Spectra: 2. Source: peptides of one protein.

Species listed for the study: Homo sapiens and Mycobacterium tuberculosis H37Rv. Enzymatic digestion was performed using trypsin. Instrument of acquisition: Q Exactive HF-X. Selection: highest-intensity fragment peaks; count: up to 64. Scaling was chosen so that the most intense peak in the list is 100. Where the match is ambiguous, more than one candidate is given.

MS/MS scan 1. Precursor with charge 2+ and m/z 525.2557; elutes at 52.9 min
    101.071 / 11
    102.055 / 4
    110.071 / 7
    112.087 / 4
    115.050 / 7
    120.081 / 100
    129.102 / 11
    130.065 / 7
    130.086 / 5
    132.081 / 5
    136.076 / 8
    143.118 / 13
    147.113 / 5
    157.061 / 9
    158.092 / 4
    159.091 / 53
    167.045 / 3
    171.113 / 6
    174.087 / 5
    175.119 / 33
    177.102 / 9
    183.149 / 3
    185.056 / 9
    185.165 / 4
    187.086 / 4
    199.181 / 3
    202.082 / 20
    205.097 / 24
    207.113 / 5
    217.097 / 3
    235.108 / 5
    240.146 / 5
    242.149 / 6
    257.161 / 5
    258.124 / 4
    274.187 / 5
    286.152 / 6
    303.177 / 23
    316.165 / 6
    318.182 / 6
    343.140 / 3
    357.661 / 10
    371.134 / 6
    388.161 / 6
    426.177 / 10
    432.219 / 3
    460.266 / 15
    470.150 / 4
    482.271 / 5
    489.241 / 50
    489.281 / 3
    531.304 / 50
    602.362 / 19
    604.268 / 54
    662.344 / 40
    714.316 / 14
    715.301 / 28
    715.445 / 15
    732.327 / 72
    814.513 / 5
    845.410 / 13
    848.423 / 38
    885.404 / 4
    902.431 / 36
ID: FGIQDGEQR
Confidence in the match: 0.99
Also possible: n/a
Interpreted peaks:
    101.071 / 11 [imm. Q]
    102.055 / 4 [imm. E]
    110.071 / 7 [unknown]
    112.087 / 4 [imm. R-17]
    115.050 / 7 [unknown]
    120.081 / 100 [imm. F]
    129.102 / 11 [unknown]
    130.065 / 7 [unknown]
    130.086 / 5 [unknown]
    132.081 / 5 [unknown]
    136.076 / 8 [unknown]
    143.118 / 13 [internal GI-28]
    147.113 / 5 [unknown]
    157.061 / 9 [unknown]
    158.092 / 4 [y1-17]
    159.091 / 53 [unknown]
    167.045 / 3 [unknown]
    171.113 / 6 [internal GI]
    174.087 / 5 [unknown]
    175.119 / 33 [y1]
    177.102 / 9 [a2]
    183.149 / 3 [unknown]
    185.056 / 9 [unknown]
    185.165 / 4 [unknown]
    187.086 / 4 [b2-18]
    199.181 / 3 [unknown]
    202.082 / 20 [unknown]
    205.097 / 24 [b2]
    207.113 / 5 [unknown]
    217.097 / 3 [unknown]
    235.108 / 5 [unknown]
    240.146 / 5 [unknown]
    242.149 / 6 [internal IQ]
    257.161 / 5 [unknown]
    258.124 / 4 [unknown]
    274.187 / 5 [unknown]
    286.152 / 6 [y2-17]
    303.177 / 23 [y2]
    316.165 / 6 [unknown]
    318.182 / 6 [b3]
    343.140 / 3 [unknown]
    357.661 / 10 [y6-18(2+)]
    371.134 / 6 [unknown]
    388.161 / 6 [unknown]
    426.177 / 10 [unknown]
    432.219 / 3 [y3]
    460.266 / 15 [unknown]
    470.150 / 4 [unknown]
    482.271 / 5 [unknown]
    489.241 / 50 [y4]
    489.281 / 3 [unknown]
    531.304 / 50 [unknown]
    602.362 / 19 [unknown]
    604.268 / 54 [y5]
    662.344 / 40 [unknown]
    714.316 / 14 [y6-18]
    715.301 / 28 [y6-17]
    715.445 / 15 [unknown]
    732.327 / 72 [y6]
    814.513 / 5 [unknown]
    845.410 / 13 [y7]
    848.423 / 38 [unknown]
    885.404 / 4 [y8-17]
    902.431 / 36 [y8]

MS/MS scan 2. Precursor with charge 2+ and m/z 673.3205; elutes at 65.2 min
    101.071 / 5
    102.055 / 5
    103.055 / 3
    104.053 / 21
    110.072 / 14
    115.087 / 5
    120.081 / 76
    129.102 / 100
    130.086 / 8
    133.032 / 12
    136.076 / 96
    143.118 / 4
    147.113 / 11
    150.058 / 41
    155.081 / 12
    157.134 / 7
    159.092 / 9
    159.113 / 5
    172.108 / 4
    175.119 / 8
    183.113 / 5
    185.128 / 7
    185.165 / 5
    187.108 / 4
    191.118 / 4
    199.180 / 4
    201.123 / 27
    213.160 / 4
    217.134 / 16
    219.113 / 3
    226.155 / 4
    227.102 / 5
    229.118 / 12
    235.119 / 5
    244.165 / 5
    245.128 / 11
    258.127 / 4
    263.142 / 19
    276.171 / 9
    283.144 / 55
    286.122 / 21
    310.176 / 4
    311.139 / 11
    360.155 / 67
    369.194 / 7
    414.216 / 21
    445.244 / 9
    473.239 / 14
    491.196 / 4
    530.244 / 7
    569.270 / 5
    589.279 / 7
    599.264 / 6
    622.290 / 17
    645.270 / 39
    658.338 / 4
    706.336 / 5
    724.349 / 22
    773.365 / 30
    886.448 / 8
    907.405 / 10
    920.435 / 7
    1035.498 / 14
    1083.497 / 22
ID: YFKPGMPFDLM
Confidence in the match: 0.99
Also possible: n/a
Interpreted peaks:
    101.071 / 5 [unknown]
    102.055 / 5 [unknown]
    103.055 / 3 [unknown]
    104.053 / 21 [imm. M]
    110.072 / 14 [unknown]
    115.087 / 5 [unknown]
    120.081 / 76 [imm. F]
    129.102 / 100 [unknown]
    130.086 / 8 [unknown]
    133.032 / 12 [unknown]
    136.076 / 96 [imm. Y]
    143.118 / 4 [unknown]
    147.113 / 11 [unknown]
    150.058 / 41 [y1]
    155.081 / 12 [internal PG]
    157.134 / 7 [unknown]
    159.092 / 9 [unknown]
    159.113 / 5 [unknown]
    172.108 / 4 [unknown]
    175.119 / 8 [unknown]
    183.113 / 5 [unknown]
    185.128 / 7 [unknown]
    185.165 / 5 [unknown]
    187.108 / 4 [unknown]
    191.118 / 4 [unknown]
    199.180 / 4 [unknown]
    201.123 / 27 [internal DL-28]
    213.160 / 4 [unknown]
    217.134 / 16 [internal PF-28]
    219.113 / 3 [unknown]
    226.155 / 4 [internal KP]
    227.102 / 5 [unknown]
    229.118 / 12 [internal DL]
    235.119 / 5 [unknown]
    244.165 / 5 [unknown]
    245.128 / 11 [internal PF]
    258.127 / 4 [unknown]
    263.142 / 19 [y2]
    276.171 / 9 [internal FK]
    283.144 / 55 [a2]
    286.122 / 21 [internal PGM]
    310.176 / 4 [unknown]
    311.139 / 11 [b2]
    360.155 / 67 [y3-18]
    369.194 / 7 [unknown]
    414.216 / 21 [internal KPGM]
    445.244 / 9 [unknown]
    473.239 / 14 [internal PFDL]
    491.196 / 4 [internal MPFD]
    530.244 / 7 [internal PGMPF]
    569.270 / 5 [unknown]
    589.279 / 7 [unknown]
    599.264 / 6 [unknown]
    622.290 / 17 [y5]
    645.270 / 39 [internal PGMPFD]
    658.338 / 4 [unknown]
    706.336 / 5 [b6-18]
    724.349 / 22 [b6]
    773.365 / 30 [unknown]
    886.448 / 8 [unknown]
    907.405 / 10 [y8]
    920.435 / 7 [unknown]
    1035.498 / 14 [y9]
    1083.497 / 22 [b9]

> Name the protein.
Complement C3 (C3, P01024, Homo sapiens).